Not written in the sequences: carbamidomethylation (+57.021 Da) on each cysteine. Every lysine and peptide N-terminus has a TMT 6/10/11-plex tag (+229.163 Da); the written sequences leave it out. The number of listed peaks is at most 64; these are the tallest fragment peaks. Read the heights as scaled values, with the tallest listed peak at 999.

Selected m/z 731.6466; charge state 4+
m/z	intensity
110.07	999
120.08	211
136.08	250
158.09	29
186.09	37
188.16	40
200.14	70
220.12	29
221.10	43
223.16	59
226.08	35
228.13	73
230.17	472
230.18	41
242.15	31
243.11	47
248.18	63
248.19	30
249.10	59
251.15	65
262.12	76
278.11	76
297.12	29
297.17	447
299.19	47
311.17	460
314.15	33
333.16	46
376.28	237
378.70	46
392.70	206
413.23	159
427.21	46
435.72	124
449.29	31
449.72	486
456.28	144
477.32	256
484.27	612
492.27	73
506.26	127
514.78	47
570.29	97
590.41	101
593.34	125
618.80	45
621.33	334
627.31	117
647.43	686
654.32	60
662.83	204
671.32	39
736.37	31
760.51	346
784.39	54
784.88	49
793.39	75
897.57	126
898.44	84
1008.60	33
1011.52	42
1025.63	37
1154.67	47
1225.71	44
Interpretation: S(-h2o)NAHYNLQNAFNLAEQHLGLTK [90%]
Modifications: dehydration on S1 | Molecular formula: C125[13C]8H205N35[15N]2O37 | Precursor error: +2.3 ppm | Backbone bonds with an ion: 21 of 21 | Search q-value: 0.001 | Precursor neutral mass: 2922.557 Da | Order taken from the database: none
Explained peaks: imm H (110.07), imm F (120.08), imm Y (136.08), int. NA-CO (158.09), int. NA (186.09), int. NL-CO (200.14), int. HL-CO (223.16), int. NL (228.13), cleaved tag (230.17), int. LQ (242.15), int. QN (243.11), int. HL (251.15), int. FN (262.12), int. YN (278.11), b1+ (299.19), b4++ (311.17), int. QNA (314.15), int. NAF (333.16), y1+ (376.28), b5++ (392.70), b2+ (413.23), y6++ (449.29), b6++ (449.72), a3+ (456.28), y2+ (477.32), b3+ (484.27), b7++ (506.26), b8++ (570.29), y3+ (590.41), a4+ (593.34), b9-NH3++ (618.80), b4+ (621.33), b9++ (627.31), y4+ (647.43), b10-NH3++ (654.32), b10++ (662.83), b11++ (736.37), y5+ (760.51), b5+ (784.39), b12-NH3++ (784.88), b12++ (793.39), y6+ (897.57), b6+ (898.44), y7-NH3+ (1008.60), b7+ (1011.52), y7+ (1025.63), y8+ (1154.67), y9+ (1225.71)

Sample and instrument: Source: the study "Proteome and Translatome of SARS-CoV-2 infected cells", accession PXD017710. This one is from Homo sapiens. Sample conditions: run type: fraction series; material: cells; fraction: 8. Enzyme: trypsin. Acquisition: HCD on Q Exactive HF.